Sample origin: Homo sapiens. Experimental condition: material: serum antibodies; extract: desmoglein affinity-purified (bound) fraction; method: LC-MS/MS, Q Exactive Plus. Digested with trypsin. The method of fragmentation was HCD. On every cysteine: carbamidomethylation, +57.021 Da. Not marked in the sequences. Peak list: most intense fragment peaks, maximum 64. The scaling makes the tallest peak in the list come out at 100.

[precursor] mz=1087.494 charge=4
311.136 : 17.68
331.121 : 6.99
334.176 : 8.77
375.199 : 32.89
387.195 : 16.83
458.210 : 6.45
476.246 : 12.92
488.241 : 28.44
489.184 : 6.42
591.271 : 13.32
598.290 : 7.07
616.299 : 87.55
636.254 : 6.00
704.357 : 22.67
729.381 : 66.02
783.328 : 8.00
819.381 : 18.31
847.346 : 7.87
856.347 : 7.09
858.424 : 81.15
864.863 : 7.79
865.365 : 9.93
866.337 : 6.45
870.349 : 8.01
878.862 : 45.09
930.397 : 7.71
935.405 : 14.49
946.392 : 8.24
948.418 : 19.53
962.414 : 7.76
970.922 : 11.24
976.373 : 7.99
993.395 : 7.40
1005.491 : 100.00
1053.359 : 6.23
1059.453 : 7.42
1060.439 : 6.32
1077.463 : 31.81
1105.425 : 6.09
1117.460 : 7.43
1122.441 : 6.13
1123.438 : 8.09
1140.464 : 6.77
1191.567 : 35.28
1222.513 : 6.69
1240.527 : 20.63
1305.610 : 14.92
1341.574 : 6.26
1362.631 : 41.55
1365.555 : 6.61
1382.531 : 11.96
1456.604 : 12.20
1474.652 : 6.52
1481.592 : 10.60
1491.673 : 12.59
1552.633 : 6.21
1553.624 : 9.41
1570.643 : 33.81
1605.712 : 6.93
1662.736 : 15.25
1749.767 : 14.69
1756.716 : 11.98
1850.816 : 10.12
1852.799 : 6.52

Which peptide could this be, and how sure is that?
FQVTDLDEEYTDNWLAVYFFTSGNEGNWFEIQTDPR (high, 99%)

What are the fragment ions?
y3 = 387.195, y4 = 488.241, y5 = 616.299, y6 = 729.381, y7 = 858.424, y8 = 1005.491, y9 = 1191.567, y10 = 1305.610, y11 = 1362.631, y12 = 1491.673, y13 = 1605.712, y14 = 1662.736, y15 = 1749.767, y16 = 1850.816, b3 = 375.199, b4 = 476.246, b5 = 591.271, b6 = 704.357, b7 = 819.381, b8 = 948.418, b9 = 1077.463, b10 = 1240.527, b11 = 1341.574, b12 = 1456.604, b13 = 1570.643, b14 = 1756.716, y5-H2O = 598.290, y12-NH3 = 1474.652, b9-H2O = 1059.453, b9-NH3 = 1060.439, b10-H2O = 1222.513, b13-H2O = 1552.633, b13-NH3 = 1553.624, YF internal = 311.136, TDN internal = 331.121

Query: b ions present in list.
b3, b4, b5, b6, b7, b8, b9, b10, b11, b12, b13 and b14.

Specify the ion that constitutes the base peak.
What appears at m/z 1005.491 is y8, namely the last 8 residues (FEIQTDPR), charge 1+.

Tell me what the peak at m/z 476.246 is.
Ion: b4. m/z: 476.246. Corresponds to the first 4 residues (FQVT), charge 1+.